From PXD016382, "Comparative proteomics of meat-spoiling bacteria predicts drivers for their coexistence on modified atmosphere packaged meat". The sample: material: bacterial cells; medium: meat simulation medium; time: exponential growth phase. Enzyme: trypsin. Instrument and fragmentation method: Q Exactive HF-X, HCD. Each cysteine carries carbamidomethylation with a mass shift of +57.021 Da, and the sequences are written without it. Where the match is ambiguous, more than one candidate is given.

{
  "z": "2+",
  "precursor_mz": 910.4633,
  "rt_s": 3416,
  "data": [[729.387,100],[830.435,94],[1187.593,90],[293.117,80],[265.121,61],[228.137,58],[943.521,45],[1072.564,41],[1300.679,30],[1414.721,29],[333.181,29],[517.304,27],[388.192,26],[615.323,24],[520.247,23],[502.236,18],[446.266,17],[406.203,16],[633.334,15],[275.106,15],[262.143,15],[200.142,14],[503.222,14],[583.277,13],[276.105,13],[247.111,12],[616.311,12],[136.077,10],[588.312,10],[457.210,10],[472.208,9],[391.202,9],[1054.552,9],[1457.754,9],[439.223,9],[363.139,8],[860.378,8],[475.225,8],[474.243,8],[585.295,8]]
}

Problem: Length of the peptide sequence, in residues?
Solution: Peptide length = 16 residues.

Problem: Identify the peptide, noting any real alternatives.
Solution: EYLNLDEITPDALADK - very strong

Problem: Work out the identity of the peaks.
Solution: 262.143 y2, 333.181 y3, 446.266 y4, 517.304 y5, 729.387 y7, 830.435 y8, 943.521 y9, 1072.564 y10, 1187.593 y11, 1300.679 y12, 1414.721 y13, 293.117 b2, 406.203 b3, 520.247 b4, 633.334 b5, 1054.552 y10-H2O, 585.295 y11-H2O++, 275.106 b2-H2O, 388.192 b3-H2O, 502.236 b4-H2O, 503.222 b4-NH3, 615.323 b5-H2O, 616.311 b5-NH3, 860.378 b7-NH3, 265.121 a2, 200.142 internal LN-CO, 228.137 internal LN, 391.202 internal YLN, 472.208 internal NLDE, 583.277 internal PDALAD, 136.077 imm Y